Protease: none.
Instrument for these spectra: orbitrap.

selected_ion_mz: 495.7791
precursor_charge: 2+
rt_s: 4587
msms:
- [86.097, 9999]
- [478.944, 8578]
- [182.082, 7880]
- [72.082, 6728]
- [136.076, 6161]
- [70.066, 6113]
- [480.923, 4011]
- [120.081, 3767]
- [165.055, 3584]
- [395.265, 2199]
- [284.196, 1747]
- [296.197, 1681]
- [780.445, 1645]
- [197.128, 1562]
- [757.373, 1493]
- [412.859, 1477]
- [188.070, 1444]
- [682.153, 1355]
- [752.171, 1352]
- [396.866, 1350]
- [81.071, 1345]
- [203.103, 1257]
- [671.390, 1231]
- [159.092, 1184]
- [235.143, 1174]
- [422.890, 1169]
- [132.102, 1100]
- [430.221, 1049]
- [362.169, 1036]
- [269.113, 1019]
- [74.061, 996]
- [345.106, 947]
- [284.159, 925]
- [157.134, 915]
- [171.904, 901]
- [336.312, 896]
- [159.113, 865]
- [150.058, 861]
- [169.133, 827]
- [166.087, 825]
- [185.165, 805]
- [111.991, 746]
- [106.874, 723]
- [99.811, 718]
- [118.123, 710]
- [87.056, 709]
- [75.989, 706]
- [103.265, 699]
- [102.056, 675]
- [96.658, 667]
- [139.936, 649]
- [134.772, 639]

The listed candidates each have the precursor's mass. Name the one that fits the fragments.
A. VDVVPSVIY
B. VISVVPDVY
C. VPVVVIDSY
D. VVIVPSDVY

The answer is VPVVVIDSY, option C.

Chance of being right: 99%
Fragment matches: imm. P = 70.066 | imm. V = 72.082 | imm. L/I = 86.097 | imm. Y = 136.076 | a2 = 169.133 | y1 = 182.082 | b2 = 197.128 | y2 = 269.113 | b3 = 296.197 | b4 = 395.265